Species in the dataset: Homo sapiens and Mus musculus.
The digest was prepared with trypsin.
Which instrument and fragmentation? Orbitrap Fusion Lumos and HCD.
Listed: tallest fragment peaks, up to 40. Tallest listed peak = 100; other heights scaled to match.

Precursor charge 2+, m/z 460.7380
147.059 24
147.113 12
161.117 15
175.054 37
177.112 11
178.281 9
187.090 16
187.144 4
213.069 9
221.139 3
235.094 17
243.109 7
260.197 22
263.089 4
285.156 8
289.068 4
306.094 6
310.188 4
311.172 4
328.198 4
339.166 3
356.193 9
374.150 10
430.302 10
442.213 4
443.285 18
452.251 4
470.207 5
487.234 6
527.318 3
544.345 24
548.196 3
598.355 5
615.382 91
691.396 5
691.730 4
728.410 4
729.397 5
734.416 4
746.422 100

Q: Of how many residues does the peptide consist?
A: Residue count: 8.

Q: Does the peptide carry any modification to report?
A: Yes, it bears carbamylation on the N-terminus.

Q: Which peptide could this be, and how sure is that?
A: (+43.01)-MMANGILK, probable, 90%

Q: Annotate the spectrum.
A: y1 (147.113), y2 (260.197), y4 (430.302), y5 (544.345), y6 (615.382), y7 (746.422), b1 (175.054), b2 (306.094), b5 (548.196), y5-NH3 (527.318), y6-NH3 (598.355), y7-NH3 (729.397), a1 (147.059), int(ANG) (243.109), int(NGI) (285.156), int(ANGI) (356.193), int(MANG) (374.150)

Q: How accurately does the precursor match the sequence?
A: The calculated m/z is 460.7382, so the error is -0.5 ppm.

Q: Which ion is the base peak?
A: You are looking at y7 at m/z 746.422, which corresponds to the last 7 residues (MANGILK), charge 1+.

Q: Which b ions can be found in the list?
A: b1, b2 and b5.